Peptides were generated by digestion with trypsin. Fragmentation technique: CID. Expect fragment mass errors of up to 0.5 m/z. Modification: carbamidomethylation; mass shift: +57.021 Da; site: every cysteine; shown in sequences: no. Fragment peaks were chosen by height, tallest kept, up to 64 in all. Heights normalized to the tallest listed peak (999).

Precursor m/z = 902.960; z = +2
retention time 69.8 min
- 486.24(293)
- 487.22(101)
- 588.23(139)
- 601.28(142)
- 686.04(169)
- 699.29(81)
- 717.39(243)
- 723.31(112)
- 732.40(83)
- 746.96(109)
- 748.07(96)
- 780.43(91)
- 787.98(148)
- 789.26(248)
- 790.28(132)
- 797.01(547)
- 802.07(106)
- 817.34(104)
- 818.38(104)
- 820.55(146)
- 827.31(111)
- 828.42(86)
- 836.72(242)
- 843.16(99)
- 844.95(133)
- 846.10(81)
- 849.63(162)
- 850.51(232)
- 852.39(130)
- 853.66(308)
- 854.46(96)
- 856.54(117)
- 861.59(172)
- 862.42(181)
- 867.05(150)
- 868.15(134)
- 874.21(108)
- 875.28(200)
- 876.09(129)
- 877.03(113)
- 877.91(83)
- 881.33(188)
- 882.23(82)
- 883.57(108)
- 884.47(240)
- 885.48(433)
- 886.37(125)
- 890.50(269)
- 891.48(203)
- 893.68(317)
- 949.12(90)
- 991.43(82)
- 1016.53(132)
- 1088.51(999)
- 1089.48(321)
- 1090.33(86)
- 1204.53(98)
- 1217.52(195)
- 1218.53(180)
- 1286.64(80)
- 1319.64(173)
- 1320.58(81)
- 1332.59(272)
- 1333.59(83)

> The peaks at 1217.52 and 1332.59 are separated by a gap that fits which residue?
The interval measures 115.07 and matches aspartate (D), residue mass 115.03.

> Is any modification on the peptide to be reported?
No, nothing to report.

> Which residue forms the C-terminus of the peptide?
R = arginine.

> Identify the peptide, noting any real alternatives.
LVFLDEPTTGMDPITR
Posterior probability: 99%

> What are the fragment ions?
y4: 486.24
y5: 601.28
y6: 732.40
y7: 789.26
y8: 890.50
y9: 991.43
y10: 1088.51
y11: 1217.52
y12: 1332.59
y13++: 723.31
y14++: 797.01
b5: 588.23
b6: 717.39
b9: 1016.53
b11: 1204.53
b12: 1319.64
b6-H2O: 699.29
prec-H2O++: 893.68
y4 isotope: 487.22
y7 isotope: 790.28
y10 isotope: 1089.48
y11 isotope: 1218.53
b12 isotope: 1320.58
y12 isotope: 1333.59

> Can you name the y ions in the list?
y4, y5, y6, y7, y8, y9, y10, y11, y12, y13 and y14.